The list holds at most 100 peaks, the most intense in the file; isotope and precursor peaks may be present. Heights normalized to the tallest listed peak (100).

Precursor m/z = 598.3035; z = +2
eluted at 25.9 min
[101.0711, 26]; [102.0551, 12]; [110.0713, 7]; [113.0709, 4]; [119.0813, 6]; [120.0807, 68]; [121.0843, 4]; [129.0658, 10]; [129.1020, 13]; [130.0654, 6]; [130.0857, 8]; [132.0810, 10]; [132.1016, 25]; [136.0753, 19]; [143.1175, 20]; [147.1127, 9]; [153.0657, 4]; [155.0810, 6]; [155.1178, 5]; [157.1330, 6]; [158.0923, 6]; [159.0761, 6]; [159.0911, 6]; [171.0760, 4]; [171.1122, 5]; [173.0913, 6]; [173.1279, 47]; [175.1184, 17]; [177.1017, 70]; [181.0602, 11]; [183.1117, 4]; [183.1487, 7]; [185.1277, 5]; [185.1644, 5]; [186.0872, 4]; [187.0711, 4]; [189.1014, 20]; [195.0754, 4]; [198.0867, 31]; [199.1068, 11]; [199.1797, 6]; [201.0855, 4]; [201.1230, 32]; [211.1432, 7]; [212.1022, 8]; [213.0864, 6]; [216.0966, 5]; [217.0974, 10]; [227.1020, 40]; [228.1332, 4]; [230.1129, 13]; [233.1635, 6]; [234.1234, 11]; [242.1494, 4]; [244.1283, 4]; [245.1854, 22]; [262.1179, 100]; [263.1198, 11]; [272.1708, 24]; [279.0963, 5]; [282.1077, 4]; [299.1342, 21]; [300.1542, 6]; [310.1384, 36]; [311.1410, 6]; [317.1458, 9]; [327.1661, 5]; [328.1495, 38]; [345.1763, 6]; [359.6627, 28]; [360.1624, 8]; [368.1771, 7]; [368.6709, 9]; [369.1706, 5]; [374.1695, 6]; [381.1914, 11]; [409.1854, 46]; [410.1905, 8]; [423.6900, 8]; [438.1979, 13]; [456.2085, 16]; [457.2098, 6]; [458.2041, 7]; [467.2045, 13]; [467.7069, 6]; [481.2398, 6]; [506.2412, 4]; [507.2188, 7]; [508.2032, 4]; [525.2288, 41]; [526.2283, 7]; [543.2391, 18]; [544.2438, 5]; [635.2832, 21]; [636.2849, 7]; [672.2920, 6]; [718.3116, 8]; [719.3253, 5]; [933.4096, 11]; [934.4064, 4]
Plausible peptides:
* (+57.02)-FGFPETQSLL 75%
Observed mass: 1194.592 Da
Matched peaks: 262.12 -> b(2), 177.10 -> a(1), 120.08 -> imm. F, 409.19 -> b(3), 328.15 -> int PET, 310.14 -> int PET-H2O, 101.07 -> imm. Q, 132.10 -> y(1), 245.19 -> y(2), 299.13 -> int TQS-H2O, 635.28 -> b(5), 543.24 -> int PETQS, 456.21 -> int PETQ, 102.06 -> imm. E, 263.12 -> b(2)+i, 234.12 -> a(2), 381.19 -> a(3), 933.41 -> b(8)-H2O, 317.15 -> int TQS, 410.19 -> b(3)+i, 718.31 -> b(6)-H2O, 636.28 -> b(5)+i, 374.17 -> int FPE, 311.14 -> int PET-H2O+i, 457.21 -> int PETQ+i, 544.24 -> int PETQS+i, 506.24 -> b(4), 121.08 -> imm. F+i, 934.41 -> b(8)-H2O+i

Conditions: Protease for the digest: trypsin. Mass spectrometer: Q Exactive HF. Fragmentation method: HCD.